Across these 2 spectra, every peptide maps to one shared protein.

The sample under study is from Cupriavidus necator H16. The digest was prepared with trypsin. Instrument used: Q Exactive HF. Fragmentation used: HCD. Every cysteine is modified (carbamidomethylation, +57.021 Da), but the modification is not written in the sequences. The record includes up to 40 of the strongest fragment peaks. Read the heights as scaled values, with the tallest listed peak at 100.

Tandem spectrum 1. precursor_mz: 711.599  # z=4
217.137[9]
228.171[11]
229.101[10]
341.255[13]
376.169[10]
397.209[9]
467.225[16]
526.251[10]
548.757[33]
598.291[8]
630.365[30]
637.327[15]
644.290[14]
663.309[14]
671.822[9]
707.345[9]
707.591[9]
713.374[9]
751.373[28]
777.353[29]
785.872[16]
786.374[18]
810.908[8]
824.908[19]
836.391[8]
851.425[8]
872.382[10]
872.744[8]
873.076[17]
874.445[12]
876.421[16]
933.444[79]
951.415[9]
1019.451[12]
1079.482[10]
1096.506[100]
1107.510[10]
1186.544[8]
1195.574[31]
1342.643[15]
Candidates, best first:
* KVIMSAPSKDDTPMFVYGVNHESYK: firm, 99%
Fragment annotation:
* 1096.506 = y9
* 933.444 = y8
* 548.757 = y9(2+)
* 1195.574 = y10
* 630.365 = b6
* 777.353 = y6
* 751.373 = b14(2+)
* 824.908 = b15(2+)
* 786.374 = y13(2+)+i
* 873.076 = y23(3+)+i
* 785.872 = y13(2+)
* 876.421 = y7
* 467.225 = y8(2+)
* 637.327 = b12(2+)
* 1342.643 = y11
* 644.290 = int. PSKDDT
* 663.309 = y5
* 341.255 = b3
* 874.445 = b16(2+)
* 228.171 = b2
* 376.169 = int. PMF
* 526.251 = y4
* 1079.482 = y9-NH3
* 229.101 = int. PM
* 1107.510 = y19(2+)
* 397.209 = y3
* 951.415 = y16(2+)
* 707.591 = p-NH3(4+)+i
* 671.822 = y11(2+)
* 707.345 = p-NH3(4+)
* 598.291 = y10(2+)
* 872.744 = y23(3+)
* 836.391 = y14(2+)
* 1186.544 = y21(2+)

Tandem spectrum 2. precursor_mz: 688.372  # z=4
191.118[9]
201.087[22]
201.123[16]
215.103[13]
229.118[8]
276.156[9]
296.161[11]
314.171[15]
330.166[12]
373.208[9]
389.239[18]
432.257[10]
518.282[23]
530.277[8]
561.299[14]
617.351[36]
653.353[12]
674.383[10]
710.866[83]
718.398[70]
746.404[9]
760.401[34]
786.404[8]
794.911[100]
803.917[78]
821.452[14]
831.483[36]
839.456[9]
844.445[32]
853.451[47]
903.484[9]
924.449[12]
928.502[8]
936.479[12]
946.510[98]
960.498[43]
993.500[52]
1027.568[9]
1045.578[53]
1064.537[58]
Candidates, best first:
* KLTGMSFRVPTSDVSVVDLTVELEK: firm, 99%
Fragment annotation:
* 794.911 = b15-H2O(2+)
* 946.510 = y8
* 710.866 = b13(2+)
* 803.917 = b15(2+)
* 718.398 = y6
* 1045.578 = y9
* 853.451 = b16(2+)
* 960.498 = b18(2+)
* 617.351 = y5
* 831.483 = y7
* 760.401 = b14(2+)
* 844.445 = b16-H2O(2+)
* 518.282 = y4
* 389.239 = y3
* 201.123 = int. TV
* 314.171 = int. VVD
* 215.103 = int. DV
* 330.166 = int. DLT
* 653.353 = b12(2+)
* 373.208 = b10(3+)
* 276.156 = y2
* 903.484 = b8-H2O
* 1027.568 = y9-H2O
* 229.118 = int. DL
* 928.502 = y8-H2O

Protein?
Glyceraldehyde-3-phosphate dehydrogenase (gapA, Q0K700).

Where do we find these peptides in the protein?
KVIMSAPSKDDTPMFVYGVNHESYK (117-141), KLTGMSFRVPTSDVSVVDLTVELEK (226-250).

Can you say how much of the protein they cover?
15%, that is 50 of 332 residues.